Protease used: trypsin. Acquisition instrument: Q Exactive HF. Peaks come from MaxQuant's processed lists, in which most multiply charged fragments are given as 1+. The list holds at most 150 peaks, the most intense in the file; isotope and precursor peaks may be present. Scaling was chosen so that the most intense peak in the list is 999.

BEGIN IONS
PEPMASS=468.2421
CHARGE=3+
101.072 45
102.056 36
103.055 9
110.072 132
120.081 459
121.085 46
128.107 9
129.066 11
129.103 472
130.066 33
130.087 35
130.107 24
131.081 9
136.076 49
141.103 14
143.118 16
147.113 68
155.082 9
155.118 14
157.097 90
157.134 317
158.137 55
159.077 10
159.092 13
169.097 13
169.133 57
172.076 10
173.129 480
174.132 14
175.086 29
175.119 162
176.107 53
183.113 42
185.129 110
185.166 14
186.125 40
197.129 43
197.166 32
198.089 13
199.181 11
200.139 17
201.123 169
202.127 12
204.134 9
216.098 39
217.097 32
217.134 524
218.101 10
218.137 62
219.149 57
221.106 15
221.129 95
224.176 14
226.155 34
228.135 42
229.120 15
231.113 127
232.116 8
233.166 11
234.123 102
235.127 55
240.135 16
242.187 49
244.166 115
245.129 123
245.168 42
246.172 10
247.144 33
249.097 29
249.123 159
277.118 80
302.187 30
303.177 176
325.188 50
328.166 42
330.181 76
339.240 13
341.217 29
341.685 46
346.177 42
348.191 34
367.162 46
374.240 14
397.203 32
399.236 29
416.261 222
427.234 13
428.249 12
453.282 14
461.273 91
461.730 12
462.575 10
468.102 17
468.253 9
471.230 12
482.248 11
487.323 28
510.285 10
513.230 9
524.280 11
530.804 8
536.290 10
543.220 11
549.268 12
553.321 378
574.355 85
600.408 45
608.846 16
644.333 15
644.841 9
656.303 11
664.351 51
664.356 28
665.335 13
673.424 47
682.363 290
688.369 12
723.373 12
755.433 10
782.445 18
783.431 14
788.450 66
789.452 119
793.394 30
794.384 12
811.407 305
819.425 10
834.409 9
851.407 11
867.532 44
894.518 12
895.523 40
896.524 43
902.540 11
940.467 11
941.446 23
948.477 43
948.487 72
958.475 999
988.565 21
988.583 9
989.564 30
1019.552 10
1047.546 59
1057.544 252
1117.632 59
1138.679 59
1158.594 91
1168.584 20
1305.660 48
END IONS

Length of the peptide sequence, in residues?
The peptide has 11 residues.

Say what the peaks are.
175.12 y1 +R, 303.18 y2 +Q, 416.26 y3 +I, 553.32 y4 +H, 682.36 y5 +E, 341.69 y5(2+), 811.41 y6 +E, 958.48 y7 +F, 1057.54 y8 +V, 1158.59 y9 +T, 1305.66 y10 +F, 245.13 b2 +PF, 346.18 b3 +T, 399.24 y3-17, 536.29 y4-17, 664.35 y5-18, 665.34 y5-17, 793.39 y6-18, 794.38 y6-17, 397.20 y6-18(2+), 940.47 y7-18, 941.45 y7-17, 471.23 y7-17(2+), 644.33 y10-18(2+), 328.17 b3-18, 427.23 b4-18, 217.13 a2, 173.13 int. TV-28, 183.11 int. TV-18, 201.12 int. TV, 219.15 int. VF-28, 221.13 int. FT-28, 231.11 int. FT-18, 247.14 int. VF, 249.12 int. FT, 277.12 int. FE, 330.18 int. FTV-18, 348.19 int. FTV, 543.22 int. FEEH, 101.07 imm. Q, 102.06 imm. E, 110.07 imm. H, 120.08 imm. F, 121.09 imm. F isotope, 174.13 int. TV-28 isotope, 202.13 int. TV isotope, 218.14 a2 isotope, 232.12 int. FT-18 isotope

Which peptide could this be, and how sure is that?
#1 PFTVFEEHIQR | almost certain

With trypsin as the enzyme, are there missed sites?
None.

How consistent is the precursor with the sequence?
Theoretical m/z 468.2420; mass error +0.3 ppm.